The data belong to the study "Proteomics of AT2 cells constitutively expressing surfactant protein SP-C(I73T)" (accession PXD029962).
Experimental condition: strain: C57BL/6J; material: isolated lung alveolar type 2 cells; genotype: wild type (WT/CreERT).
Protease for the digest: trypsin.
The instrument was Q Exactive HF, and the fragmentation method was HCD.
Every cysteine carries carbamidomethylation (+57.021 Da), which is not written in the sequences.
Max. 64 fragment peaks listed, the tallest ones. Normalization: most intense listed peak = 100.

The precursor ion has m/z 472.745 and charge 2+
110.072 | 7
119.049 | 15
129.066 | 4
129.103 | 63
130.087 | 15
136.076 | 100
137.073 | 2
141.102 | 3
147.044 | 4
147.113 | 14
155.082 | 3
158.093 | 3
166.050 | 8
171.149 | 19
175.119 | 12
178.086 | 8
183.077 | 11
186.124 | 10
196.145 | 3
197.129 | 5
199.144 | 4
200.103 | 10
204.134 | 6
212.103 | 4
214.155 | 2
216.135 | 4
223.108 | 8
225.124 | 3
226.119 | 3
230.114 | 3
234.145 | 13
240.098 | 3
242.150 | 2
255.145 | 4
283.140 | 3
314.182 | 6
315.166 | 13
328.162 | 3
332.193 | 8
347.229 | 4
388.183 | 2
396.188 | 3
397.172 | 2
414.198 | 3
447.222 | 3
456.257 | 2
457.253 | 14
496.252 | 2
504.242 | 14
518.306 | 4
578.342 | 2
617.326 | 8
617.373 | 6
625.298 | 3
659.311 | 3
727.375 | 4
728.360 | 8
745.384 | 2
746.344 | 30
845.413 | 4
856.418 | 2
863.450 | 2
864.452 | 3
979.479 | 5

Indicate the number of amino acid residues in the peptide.
9 residues in total.

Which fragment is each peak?
147.113 → y1 +K
204.134 → y2 +G
332.193 → y3 +Q
447.222 → y4 +D
504.242 → y5 +G
617.326 → y6 +L
745.384 → y7 +Q
200.103 → b2 +AQ
328.162 → b3 +Q
129.103 → y1-H2O
130.087 → y1-NH3
186.124 → y2-H2O
314.182 → y3-H2O
315.166 → y3-NH3
727.375 → y7-H2O
728.360 → y7-NH3
856.418 → y8-NH3
183.077 → b2-NH3
414.198 → internal QLGD

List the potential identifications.
AQQLGDQGK (0.99)

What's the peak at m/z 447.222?
The ion y4 gives the peak at m/z 447.222; it corresponds to the last 4 residues (DQGK), charge 1+.

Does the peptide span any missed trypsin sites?
No missed sites.

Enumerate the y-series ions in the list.
y1, y2, y3, y4, y5, y6 and y7.

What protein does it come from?
Phosphopentomutase (Pgm2, Q7TSV4), residues 417 to 425.